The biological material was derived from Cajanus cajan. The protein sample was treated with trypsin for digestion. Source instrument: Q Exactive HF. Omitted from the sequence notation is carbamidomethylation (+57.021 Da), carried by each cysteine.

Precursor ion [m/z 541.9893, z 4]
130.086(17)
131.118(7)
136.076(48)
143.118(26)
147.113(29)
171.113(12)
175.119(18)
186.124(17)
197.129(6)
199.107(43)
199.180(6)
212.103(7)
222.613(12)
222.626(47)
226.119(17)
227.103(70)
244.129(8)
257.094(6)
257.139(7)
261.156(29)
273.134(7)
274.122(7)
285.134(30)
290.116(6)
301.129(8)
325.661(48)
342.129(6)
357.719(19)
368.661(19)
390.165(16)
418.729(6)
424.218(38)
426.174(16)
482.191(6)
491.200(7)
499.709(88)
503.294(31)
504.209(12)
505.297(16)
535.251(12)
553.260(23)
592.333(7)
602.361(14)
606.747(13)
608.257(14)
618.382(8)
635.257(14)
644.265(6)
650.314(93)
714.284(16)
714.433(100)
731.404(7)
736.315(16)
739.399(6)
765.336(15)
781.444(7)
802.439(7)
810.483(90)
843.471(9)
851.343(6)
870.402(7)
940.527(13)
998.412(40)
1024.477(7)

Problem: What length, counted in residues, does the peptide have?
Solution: Its length is 18 residues.

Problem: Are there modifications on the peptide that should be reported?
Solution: No modification to report.

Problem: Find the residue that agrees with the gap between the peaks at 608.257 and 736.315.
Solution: They sit 128.058 apart, and that matches glutamine (Q) (residue mass 128.059).

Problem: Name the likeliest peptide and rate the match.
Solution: FHGHEQFDMTGLDPEYNK (almost certain, 99%)

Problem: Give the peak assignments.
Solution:
m/z 130.09: y1-NH3+
m/z 136.08: immonium Y
m/z 143.12: internal GL-CO
m/z 147.11: y1+
m/z 171.11: internal GL
m/z 199.11: internal PE-CO
m/z 227.10: internal PE
m/z 244.13: y2-NH3+
m/z 257.14: a2+
m/z 261.16: y2+
m/z 285.13: b2+
m/z 290.12: internal MTG
m/z 325.66: y5++
m/z 342.13: internal DPE
m/z 368.66: b6++
m/z 390.17: internal PEY
m/z 424.22: y3+
m/z 491.20: b8-NH3++
m/z 499.71: b8++
m/z 504.21: internal PEYN
m/z 535.25: y4-H2O+
m/z 553.26: y4+
m/z 606.75: b10-H2O++
m/z 608.26: b5+
m/z 635.26: b11-H2O++
m/z 644.27: b11++
m/z 650.31: y5+
m/z 736.32: b6+
m/z 765.34: y6+
m/z 998.41: b8+

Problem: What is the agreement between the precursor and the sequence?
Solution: Error -1.8 ppm vs. calculated m/z 541.9903.

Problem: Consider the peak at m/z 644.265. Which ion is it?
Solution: m/z 644.265 is due to b11++, that is, the first 11 residues (FHGHEQFDMTG), charge 2+.

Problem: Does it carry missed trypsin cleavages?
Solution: None were missed.

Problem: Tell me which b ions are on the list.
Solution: b2, b5, b6, b8 and b11.